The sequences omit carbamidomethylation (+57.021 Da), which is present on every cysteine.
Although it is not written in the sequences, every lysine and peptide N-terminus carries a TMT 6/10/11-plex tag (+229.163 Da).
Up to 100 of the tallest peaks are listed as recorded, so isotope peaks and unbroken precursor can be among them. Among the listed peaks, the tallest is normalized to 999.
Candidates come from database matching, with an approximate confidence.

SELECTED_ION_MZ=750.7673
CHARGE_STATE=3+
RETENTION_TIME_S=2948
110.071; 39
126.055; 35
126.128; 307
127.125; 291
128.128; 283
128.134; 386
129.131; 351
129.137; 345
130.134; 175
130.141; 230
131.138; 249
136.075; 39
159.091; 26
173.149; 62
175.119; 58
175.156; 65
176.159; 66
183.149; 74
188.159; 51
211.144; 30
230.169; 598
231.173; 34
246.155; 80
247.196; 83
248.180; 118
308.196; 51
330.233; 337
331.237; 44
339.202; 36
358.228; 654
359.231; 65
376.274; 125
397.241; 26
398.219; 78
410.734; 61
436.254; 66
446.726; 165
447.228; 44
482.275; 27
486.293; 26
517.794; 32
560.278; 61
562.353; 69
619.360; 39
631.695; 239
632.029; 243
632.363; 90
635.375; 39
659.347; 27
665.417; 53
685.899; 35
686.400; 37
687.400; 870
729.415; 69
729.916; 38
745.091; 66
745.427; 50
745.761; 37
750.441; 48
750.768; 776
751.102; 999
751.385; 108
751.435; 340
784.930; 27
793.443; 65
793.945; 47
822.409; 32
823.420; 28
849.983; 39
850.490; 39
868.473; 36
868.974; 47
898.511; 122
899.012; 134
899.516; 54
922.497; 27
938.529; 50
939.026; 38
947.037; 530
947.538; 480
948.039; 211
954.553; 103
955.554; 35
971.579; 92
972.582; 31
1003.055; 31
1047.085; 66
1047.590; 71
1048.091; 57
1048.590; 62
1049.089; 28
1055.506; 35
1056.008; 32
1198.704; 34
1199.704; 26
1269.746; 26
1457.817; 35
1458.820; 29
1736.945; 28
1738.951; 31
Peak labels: [(376.27, "y1"), (619.36, "y3"), (971.58, "y6"), (486.29, "y6^2"), (1198.70, "y9"), (1269.75, "y10"), (635.38, "y10^2"), (685.90, "y11^2"), (1457.82, "y12"), (729.42, "y12^2"), (793.44, "y13^2"), (849.98, "y14^2"), (898.51, "y15^2"), (947.04, "y16^2"), (631.70, "y16^3"), (358.23, "b1"), (665.42, "b4"), (954.55, "y6-NH3"), (784.93, "y13-NH3^2"), (938.53, "y16-NH3^2"), (330.23, "a1"), (745.09, "precursor-NH3^3"), (750.77, "precursor^3"), (183.15, "internal-PI-CO"), (211.14, "internal-PI"), (308.20, "internal-PPI"), (339.20, "internal-PIQ"), (436.25, "internal-PPIQ"), (230.17, "tag ion"), (126.13, "tag reporter"), (127.13, "tag reporter"), (128.13, "tag reporter"), (128.13, "tag reporter"), (129.13, "tag reporter"), (129.14, "tag reporter"), (130.13, "tag reporter"), (130.14, "tag reporter"), (131.14, "tag reporter"), (231.17, "tag ion iso1"), (331.24, "a1 iso1"), (359.23, "b1 iso1"), (632.03, "y16^3 iso1"), (632.36, "y16^3 iso2"), (686.40, "y11^2 iso1"), (729.92, "y12^2 iso1"), (745.43, "precursor-NH3^3 iso1"), (745.76, "precursor-NH3^3 iso2"), (751.10, "precursor^3 iso1"), (751.44, "precursor^3 iso2"), (793.95, "y13^2 iso1"), (850.49, "y14^2 iso1"), (899.01, "y15^2 iso1"), (899.52, "y15^2 iso2"), (939.03, "y16-NH3^2 iso1"), (947.54, "y16^2 iso1"), (948.04, "y16^2 iso2"), (955.55, "y6-NH3 iso1"), (972.58, "y6 iso1"), (1199.70, "y9 iso1"), (1458.82, "y12 iso1")]
Peptide candidates:
1. QPPIQSTAGAVPVRNEK (0.99)
PTMs: only the fixed ones | Precursor mass error: -4.3 ppm | Bond coverage: 11 of 16 | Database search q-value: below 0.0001 | Species: Mus musculus | Neutral mass: 2249.280 Da | Order not shown by the fragments: G9-V11, P12-R14, N15-E16

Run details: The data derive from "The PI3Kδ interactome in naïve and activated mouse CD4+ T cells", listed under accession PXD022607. This sample is of Mus musculus origin. Sample details: material: CD4+ T cell blasts; extract: streptavidin affinity purification; mixed: p110δ-AviTag vs control pull-down, unstimulated vs TCR-stimulated. Digestion enzyme: trypsin. Mass spectrometer Q Exactive Plus, fragmentation HCD.